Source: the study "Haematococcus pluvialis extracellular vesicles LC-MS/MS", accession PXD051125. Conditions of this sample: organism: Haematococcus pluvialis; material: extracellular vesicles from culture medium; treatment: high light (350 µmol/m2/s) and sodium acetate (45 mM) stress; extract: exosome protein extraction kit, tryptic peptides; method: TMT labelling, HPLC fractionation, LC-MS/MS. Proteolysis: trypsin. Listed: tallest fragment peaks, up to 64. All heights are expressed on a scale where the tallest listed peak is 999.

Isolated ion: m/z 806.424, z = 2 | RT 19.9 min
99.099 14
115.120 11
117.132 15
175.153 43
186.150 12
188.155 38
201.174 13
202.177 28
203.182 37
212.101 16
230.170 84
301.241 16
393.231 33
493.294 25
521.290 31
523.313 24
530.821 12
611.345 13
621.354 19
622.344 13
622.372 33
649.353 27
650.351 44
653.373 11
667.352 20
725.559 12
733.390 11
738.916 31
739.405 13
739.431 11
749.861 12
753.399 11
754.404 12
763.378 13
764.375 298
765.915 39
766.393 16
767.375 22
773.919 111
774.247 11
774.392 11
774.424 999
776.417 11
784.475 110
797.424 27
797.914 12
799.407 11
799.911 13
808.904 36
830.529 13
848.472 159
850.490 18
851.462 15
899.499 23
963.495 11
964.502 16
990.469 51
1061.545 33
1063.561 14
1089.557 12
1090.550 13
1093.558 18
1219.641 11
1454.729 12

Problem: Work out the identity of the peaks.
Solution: {"523.31": "y2+ +M[Oxidation]K[TMT6plex]", "622.37": "y3+ +V", "848.47": "y5+ +PE", "963.50": "y6+ +D", "393.23": "b1+ +[TMT6plex]-Y", "521.29": "b2+ +Q", "649.35": "b3+ +Q", "764.38": "b4+ +D", "990.47": "b6+ +PE", "1089.56": "b7+ +V", "784.48": "y5-CH4SO+", "899.50": "y6-CH4SO+", "493.29": "a2+", "621.35": "a3+", "1061.55": "a7+", "774.42": "parent-CH4SO++", "797.42": "parent-H2O++", "797.91": "parent-NH3++", "230.17": "whole tag"}

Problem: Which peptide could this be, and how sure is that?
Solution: [TMT6plex]-YQQDPEVM[Oxidation]K[TMT6plex] [99%]

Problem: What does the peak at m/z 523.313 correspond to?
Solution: The ion y2+ gives the peak at m/z 523.313; it corresponds to the last 2 residues (MK), charge 1+.

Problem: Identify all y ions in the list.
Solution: y2, y3, y5 and y6.